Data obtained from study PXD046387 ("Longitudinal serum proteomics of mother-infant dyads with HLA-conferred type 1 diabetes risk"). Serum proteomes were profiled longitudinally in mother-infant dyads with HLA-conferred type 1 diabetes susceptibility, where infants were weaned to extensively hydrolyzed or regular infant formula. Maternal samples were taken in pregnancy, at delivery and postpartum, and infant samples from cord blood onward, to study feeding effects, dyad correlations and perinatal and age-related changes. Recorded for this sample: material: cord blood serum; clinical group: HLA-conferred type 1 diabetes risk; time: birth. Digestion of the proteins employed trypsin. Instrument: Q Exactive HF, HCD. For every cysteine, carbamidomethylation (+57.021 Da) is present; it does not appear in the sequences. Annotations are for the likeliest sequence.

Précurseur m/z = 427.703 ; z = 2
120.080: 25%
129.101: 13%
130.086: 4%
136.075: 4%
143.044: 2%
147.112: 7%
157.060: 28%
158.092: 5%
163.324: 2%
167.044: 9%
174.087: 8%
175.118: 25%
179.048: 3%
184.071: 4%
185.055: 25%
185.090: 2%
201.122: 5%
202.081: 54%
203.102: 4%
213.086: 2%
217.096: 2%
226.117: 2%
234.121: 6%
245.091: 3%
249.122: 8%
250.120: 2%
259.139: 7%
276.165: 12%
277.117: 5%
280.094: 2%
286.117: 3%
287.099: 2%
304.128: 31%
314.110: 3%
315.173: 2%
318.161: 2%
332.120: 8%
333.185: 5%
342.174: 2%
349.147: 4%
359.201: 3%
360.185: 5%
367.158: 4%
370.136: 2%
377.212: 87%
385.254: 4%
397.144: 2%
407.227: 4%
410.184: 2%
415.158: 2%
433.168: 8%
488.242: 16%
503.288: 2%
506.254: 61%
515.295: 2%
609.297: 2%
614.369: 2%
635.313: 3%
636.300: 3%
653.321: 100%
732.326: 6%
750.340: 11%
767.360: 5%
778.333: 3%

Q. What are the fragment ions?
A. y(1)+ +R = 175.118, y(2)+ +T = 276.165, y(3)+ +T = 377.212, y(4)+ +E = 506.254, y(5)+ +F = 653.321, y(6)+ +N = 767.360, b(2)+ +SN = 202.081, b(3)+ +F = 349.147, y(1)-NH3+ = 158.092, y(2)-NH3+ = 259.139, y(3)-H2O+ = 359.201, y(3)-NH3+ = 360.185, y(4)-H2O+ = 488.242, y(5)-H2O+ = 635.313, y(5)-NH3+ = 636.300, y(5)-H2O++ = 318.161, y(6)-NH3+ = 750.340, b(2)-H2O+ = 184.071, b(2)-NH3+ = 185.055, b(3)-NH3+ = 332.120, a(2)+ = 174.087, internal TT-H2O = 185.090, internal TT = 203.102, internal FE-CO = 249.122, internal FE = 277.117, F immonium = 120.080

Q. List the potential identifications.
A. SNFETTR (prob. 0.99)

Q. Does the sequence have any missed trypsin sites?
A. Missed sites: 0.

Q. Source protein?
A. Multimerin-1 (MMRN1, Q13201), residues 200 to 206.